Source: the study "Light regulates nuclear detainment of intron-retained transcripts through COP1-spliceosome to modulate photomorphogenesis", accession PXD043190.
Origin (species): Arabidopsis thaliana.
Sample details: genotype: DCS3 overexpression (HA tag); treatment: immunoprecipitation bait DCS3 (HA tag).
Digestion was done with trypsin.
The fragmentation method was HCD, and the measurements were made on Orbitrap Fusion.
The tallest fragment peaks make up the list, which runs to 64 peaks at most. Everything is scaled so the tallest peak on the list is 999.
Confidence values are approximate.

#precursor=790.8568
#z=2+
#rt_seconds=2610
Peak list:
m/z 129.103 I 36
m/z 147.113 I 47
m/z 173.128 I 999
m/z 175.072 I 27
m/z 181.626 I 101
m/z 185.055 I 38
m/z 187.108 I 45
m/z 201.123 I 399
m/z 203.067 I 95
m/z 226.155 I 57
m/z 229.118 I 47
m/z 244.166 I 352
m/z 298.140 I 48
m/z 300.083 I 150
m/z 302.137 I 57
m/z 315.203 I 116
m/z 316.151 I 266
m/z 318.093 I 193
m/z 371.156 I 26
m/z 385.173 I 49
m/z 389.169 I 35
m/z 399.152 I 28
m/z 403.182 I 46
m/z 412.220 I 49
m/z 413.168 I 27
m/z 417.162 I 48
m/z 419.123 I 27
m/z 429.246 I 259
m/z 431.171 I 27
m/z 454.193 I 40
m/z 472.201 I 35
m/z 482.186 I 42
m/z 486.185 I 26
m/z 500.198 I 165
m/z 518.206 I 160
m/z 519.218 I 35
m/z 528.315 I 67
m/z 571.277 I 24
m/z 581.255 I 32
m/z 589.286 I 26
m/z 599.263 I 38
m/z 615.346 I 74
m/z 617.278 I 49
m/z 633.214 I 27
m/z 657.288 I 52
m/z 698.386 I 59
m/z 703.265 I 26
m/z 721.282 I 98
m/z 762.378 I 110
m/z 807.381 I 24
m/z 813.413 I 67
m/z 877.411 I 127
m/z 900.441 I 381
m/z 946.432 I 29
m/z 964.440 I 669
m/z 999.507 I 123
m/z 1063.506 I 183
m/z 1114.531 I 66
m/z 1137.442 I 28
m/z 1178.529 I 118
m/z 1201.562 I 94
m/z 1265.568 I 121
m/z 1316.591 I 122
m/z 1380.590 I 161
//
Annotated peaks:
129.103 → y1-H2O+
147.113 → y1+
173.128 → a2+
175.072 → internal DS-CO
185.055 → internal DS-H2O
187.108 → internal VS
201.123 → b2+
203.067 → internal DS
226.155 → y2-H2O+
229.118 → internal LD
244.166 → y2+
298.140 → b3-H2O+
300.083 → internal DSD-H2O
302.137 → internal SDV
315.203 → y3+
316.151 → b3+
318.093 → internal DSD
385.173 → b4-H2O+
389.169 → internal SDVS
403.182 → b4+
412.220 → y4-NH3+
417.162 → internal DSDV
429.246 → y4+
500.198 → b5-H2O+
518.206 → b5+
528.315 → y5+
581.255 → y11-NH3++
589.286 → a6+
599.263 → b6-H2O+
615.346 → y6+
617.278 → b6+
698.386 → y7-CH4SO+
762.378 → y7+
813.413 → y8-CH4SO+
877.411 → y8+
900.441 → y9-CH4SO+
946.432 → y9-H2O+
964.440 → y9+
999.507 → y10-CH4SO+
1063.506 → y10+
1114.531 → y11-CH4SO+
1178.529 → y11+
1265.568 → y12+
1316.591 → y13-CH4SO+
1380.590 → y13+
Call: SLDSDVSDM[Oxidation]SVNAPK, 0.99
Modifications: oxidation on M9 | Error: -2.9 ppm | Bond coverage: 13 of 14 | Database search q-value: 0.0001